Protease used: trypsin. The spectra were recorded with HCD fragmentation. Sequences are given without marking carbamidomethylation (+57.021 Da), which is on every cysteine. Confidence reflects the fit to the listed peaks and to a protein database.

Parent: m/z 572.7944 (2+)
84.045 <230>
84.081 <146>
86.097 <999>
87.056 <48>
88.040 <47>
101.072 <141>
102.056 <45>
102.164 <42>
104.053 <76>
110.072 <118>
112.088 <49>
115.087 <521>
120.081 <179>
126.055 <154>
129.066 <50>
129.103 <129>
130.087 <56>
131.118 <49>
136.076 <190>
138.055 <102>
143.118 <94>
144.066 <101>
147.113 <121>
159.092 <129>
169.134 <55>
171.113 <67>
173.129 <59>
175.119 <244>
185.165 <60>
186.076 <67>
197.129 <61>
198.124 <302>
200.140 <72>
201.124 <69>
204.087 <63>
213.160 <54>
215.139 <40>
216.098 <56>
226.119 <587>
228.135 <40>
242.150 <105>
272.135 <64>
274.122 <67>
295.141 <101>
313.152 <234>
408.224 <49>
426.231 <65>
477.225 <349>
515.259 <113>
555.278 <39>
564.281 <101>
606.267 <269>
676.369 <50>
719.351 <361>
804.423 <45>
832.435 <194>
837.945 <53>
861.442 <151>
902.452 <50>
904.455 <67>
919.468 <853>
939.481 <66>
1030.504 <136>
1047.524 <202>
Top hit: PQSLLEGMNR
Match confidence: confident
Also possible: none
PTMs: none; Chemical formula: C47H81N15O16S; Theoretical neutral mass: 1143.5706 Da; Error: +3.1 ppm; Intensity explained: 63%; Bonds covered: 7 of 9; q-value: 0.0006
Peak labels: 84.045 is imm(E-H2O), 86.097 is imm(L/I), 87.056 is imm(N), 101.072 is imm(Q), 102.056 is imm(E), 104.053 is imm(M), 112.088 is imm(R-NH3), 173.129 is internal SL-CO, 175.119 is y1, 198.124 is a2, 201.124 is internal SL, 216.098 is internal QS, 226.119 is b2, 272.135 is y2-NH3, 295.141 is b3-H2O, 313.152 is b3, 408.224 is b4-H2O, 426.231 is b4, 477.225 is y4, 515.259 is y9-H2O 2+, 564.281 is precursor-NH3 2+, 606.267 is y5, 719.351 is y6, 832.435 is y7, 919.468 is y8, 1030.504 is y9-NH3, 1047.524 is y9